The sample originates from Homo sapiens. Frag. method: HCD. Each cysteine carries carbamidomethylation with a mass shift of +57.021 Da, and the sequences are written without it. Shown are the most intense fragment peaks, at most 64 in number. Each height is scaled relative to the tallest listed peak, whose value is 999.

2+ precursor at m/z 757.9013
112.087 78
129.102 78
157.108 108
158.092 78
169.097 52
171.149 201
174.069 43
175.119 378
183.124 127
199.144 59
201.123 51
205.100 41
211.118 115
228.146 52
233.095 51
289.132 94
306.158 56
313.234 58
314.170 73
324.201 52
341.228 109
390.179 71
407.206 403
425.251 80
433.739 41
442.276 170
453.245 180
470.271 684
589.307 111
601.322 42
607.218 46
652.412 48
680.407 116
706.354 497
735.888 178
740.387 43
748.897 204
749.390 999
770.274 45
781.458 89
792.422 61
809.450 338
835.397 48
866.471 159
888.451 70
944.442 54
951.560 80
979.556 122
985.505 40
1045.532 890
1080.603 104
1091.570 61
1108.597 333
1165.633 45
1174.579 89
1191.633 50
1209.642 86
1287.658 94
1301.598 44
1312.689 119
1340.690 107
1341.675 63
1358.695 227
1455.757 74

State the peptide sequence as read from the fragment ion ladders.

Precursor m/z = 757.9013, charge = 2+, neutral mass = 1513.788 Da.

Take water plus a proton (19.018) as the start and read the y series from the C-terminus:
y1 175.119: +156.101 = R
y2 306.158: +131.039 = M
y3 407.206: +101.048 = T
y ion 706.354: +299.148 = maybe L/I + W; order not shown
y ion 835.397: +129.043 = E
y ion 1045.532: +210.135 = maybe L/I + P; order not shown
y ion 1174.579: +129.047 = E
y ion 1287.658: +113.079 = L/I
y ion 1358.695: +71.037 = A
How far from the last y ion to MH+? 156.10 = R

b ions: N-terminus first, starting mass one proton (1.007):
b2 228.146: +227.139 = maybe A + R, or L/I + N, or Q + V; order not shown
b3 341.228: +113.082 = L/I
b4 470.271: +129.043 = E
b6 680.407: +210.136 = maybe L/I + P; order not shown
b7 809.450: +129.043 = E
b8 866.471: +57.021 = G
b9 979.556: +113.085 = L/I
b10 1108.597: +129.041 = E
b11 1209.642: +101.045 = T
b12 1340.690: +131.048 = M
Remaining mass between the last b ion and MH+ - H2O: 156.09 = R

That gives RALE[210.136 Da]EGLETMR; these steps do not settle the rest. L is written for L/I.

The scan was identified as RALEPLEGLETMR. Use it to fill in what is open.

- PL: calculated 210.137, observed 210.136
Total: 1513.792 Da calculated, 1513.788 Da from the precursor.

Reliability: 0.99
Explained peaks: 112.087 -> imm(R-NH3) | 157.108 -> y1-H2O | 158.092 -> y1-NH3 | 175.119 -> y1 | 205.100 -> internal TM-CO | 211.118 -> b2-NH3 | 228.146 -> b2 | 233.095 -> internal TM | 289.132 -> y2-NH3 | 306.158 -> y2 | 313.234 -> a3 | 314.170 -> internal ALE | 324.201 -> b3-NH3 | 341.228 -> b3 | 390.179 -> y3-NH3 | 407.206 -> y3 | 433.739 -> b8++ | 442.276 -> a4 | 453.245 -> b4-NH3 | 470.271 -> b4 | 652.412 -> a6 | 680.407 -> b6 | 706.354 -> y6 | 748.897 -> precursor-H2O++ | 749.390 -> precursor-NH3++ | 781.458 -> a7 | 792.422 -> b7-NH3 | 809.450 -> b7 | 835.397 -> y7 | 866.471 -> b8 | 951.560 -> a9 | 979.556 -> b9 | 1045.532 -> y9 | 1080.603 -> a10 | 1091.570 -> b10-NH3 | 1108.597 -> b10 | 1174.579 -> y10 | 1191.633 -> b11-H2O | 1209.642 -> b11 | 1287.658 -> y11 | 1312.689 -> a12 | 1340.690 -> b12 | 1341.675 -> y12-NH3 | 1358.695 -> y12